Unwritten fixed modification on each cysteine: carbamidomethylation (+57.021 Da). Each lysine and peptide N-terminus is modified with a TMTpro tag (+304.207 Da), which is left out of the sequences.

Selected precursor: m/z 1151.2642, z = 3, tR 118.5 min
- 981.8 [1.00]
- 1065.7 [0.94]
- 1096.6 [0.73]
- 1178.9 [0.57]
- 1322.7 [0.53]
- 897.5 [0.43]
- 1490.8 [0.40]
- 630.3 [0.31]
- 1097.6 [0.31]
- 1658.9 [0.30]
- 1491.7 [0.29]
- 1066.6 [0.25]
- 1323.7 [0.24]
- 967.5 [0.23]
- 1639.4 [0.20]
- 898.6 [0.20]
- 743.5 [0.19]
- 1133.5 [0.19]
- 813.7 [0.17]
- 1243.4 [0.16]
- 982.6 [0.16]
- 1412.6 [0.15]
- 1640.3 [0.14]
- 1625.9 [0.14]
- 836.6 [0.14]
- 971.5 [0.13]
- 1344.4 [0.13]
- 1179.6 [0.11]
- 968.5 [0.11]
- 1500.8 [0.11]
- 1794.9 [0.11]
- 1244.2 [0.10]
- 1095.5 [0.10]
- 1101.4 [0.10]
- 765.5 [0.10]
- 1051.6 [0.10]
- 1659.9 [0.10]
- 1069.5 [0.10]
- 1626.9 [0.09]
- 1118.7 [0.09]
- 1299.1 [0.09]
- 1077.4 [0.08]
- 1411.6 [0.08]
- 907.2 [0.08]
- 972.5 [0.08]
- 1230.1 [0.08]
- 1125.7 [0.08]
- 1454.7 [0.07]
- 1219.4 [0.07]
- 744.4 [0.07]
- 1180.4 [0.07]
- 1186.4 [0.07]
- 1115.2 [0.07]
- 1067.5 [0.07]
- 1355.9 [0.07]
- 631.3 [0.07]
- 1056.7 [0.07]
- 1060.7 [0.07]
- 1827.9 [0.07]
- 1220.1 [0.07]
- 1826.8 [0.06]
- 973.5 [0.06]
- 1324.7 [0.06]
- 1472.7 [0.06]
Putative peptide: EFLAAMEPEPAPAPAPEEWLDILGN(deam)GLLR
Reliability: probable
Could also be: n/a
Molecular formula: C152[13C]7H244N34[15N]2O47S; Mass error: +0.1 ppm; Bond coverage: 13 of 28; Protein match: Peptidyl-prolyl cis-trans isomerase FKBP8 (FKBP8, Q14318); Measured neutral mass: 3450.771 Da; Stretches of unproven order: E1-A4, P8-E9, P10-A11, P12-A13, P14-A15, P16-L20, G24-L28
Explained peaks: 630.3 -> y6 | 631.3 -> y6 isotope | 743.5 -> y7 | 744.4 -> y7 isotope | 765.5 -> b4 | 813.7 -> y14^2 | 836.6 -> b5 | 897.5 -> y16^2 | 967.5 -> b6 | 968.5 -> b6 isotope | 971.5 -> y9 | 981.8 -> y18^2 | 1056.7 -> y20-H2O^2 | 1065.7 -> y20^2 | 1096.6 -> b7 | 1097.6 -> b7 isotope | 1178.9 -> y22^2 | 1243.4 -> y23^2 | 1299.1 -> b21^2 | 1322.7 -> b9 | 1323.7 -> b9 isotope | 1344.4 -> y25^2 | 1472.7 -> b11-H2O | 1490.8 -> b11 | 1491.7 -> b11 isotope | 1500.8 -> y28-H2O^2 | 1625.9 -> y14 | 1626.9 -> y14 isotope | 1639.4 -> b28^2 | 1658.9 -> b13 | 1659.9 -> b13 isotope

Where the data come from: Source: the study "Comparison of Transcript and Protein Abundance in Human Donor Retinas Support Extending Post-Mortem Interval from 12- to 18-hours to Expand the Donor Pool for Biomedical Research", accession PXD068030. Organism: Homo sapiens. Sample details: material: retina (macular punch inferior to fovea); mixed in multiplex: post-mortem interval 12 h and 18 h, 7 donors; fraction: high pH fraction 27% acetonitrile. Enzyme: trypsin. The fragmentation method was CID, and the measurements were made on Orbitrap Eclipse. MS2 resolution: low (0.5 m/z tolerance).